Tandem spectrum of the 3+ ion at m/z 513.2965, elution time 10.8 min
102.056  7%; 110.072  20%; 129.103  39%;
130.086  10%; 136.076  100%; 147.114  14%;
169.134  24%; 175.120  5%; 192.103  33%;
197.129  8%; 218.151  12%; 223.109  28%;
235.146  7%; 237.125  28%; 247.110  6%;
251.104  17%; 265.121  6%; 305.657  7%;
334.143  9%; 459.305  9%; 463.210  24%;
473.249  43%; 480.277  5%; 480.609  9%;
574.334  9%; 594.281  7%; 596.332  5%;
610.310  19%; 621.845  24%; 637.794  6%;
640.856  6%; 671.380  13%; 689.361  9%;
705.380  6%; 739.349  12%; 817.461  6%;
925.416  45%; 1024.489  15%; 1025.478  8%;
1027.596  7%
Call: VPVGGTPIKDN(deam)GKVR
Match confidence: firm, 98%
Formula: C67H116N20O21 | Precursor error: +3.4 ppm | Backbone bonds with an ion: 9 of 14 | Taxon: Saccharomyces cerevisiae
What each peak is:
m/z 175.12: y1
m/z 459.31: y4
m/z 574.33: y5
m/z 689.36: y6
m/z 817.46: y7
m/z 1027.60: y9
m/z 621.85: y12++
m/z 671.38: y13++
m/z 480.28: y14+++
m/z 197.13: b2
m/z 169.13: a2
m/z 480.61: y14+++ iso1

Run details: The sample comes from Saccharomyces cerevisiae. Recorded for this sample: material: mitochondria; genotype: fmp40 deletion; method: Orbitrap Exploris 480, DDA positive mode. Proteins were subjected to digestion with trypsin. Ion dissociation was performed by HCD.